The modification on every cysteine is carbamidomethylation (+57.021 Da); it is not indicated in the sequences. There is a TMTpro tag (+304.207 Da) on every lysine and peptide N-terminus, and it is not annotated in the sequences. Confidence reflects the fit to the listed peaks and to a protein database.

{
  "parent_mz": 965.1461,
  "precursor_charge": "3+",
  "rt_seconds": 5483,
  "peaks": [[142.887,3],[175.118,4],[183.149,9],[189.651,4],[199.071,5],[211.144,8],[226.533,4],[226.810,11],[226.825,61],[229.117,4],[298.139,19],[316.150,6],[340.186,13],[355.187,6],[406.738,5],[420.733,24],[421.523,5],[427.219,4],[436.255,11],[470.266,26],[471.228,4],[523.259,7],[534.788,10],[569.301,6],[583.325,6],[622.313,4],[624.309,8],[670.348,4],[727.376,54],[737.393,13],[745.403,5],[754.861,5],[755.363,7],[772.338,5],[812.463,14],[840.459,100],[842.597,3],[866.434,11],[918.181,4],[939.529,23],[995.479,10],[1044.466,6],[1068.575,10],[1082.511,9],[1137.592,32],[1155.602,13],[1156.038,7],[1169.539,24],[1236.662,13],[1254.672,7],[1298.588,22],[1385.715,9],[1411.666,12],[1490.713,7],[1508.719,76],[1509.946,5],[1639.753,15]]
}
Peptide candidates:
1. MFSGIVESVMPIESSEELTNAYR (secure)
PTMs: only the fixed ones | Calculated mass: 2892.4210 Da | Error: -1.6 ppm | Share of listed intensity explained: 74% | Source protein: Riboflavin synthase (ribB, Q6MIV7) | Residues: 1-23 | Taxon: Bdellovibrio bacteriovorus | Stretches of unproven order: N20-Y22
Fragment ions: 175.118 = y(1); 183.149 = int(PI-CO); 211.144 = int(PI); 229.117 = int(VE); 298.139 = int(VES-H2O); 316.150 = int(VES); 340.186 = int(PIE); 427.219 = int(PIES); 436.255 = b(1); 471.228 = int(MPIE); 523.259 = y(4); 583.325 = b(2); 624.309 = y(5); 670.348 = b(3); 727.376 = b(4); 737.393 = y(6); 754.861 = y(13)++; 755.363 = y(13)++ M+1; 812.463 = a(5); 840.459 = b(5); 866.434 = y(7); 939.529 = b(6); 995.479 = y(8); 1068.575 = b(7); 1082.511 = y(9); 1137.592 = b(8)-H2O; 1155.602 = b(8); 1169.539 = y(10); 1236.662 = b(9)-H2O; 1254.672 = b(9); 1298.588 = y(11); 1385.715 = b(10); 1411.666 = y(12); 1490.713 = y(13)-H2O; 1508.719 = y(13); 1639.753 = y(14)

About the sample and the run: Sample source (organism): Bdellovibrio bacteriovorus HD100. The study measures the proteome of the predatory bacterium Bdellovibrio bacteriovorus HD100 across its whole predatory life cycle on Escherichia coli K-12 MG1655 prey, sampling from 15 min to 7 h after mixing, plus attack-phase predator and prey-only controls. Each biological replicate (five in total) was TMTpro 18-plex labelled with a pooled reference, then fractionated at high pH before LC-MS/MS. The sample was digested using trypsin. Instrument of acquisition: Orbitrap Fusion Lumos.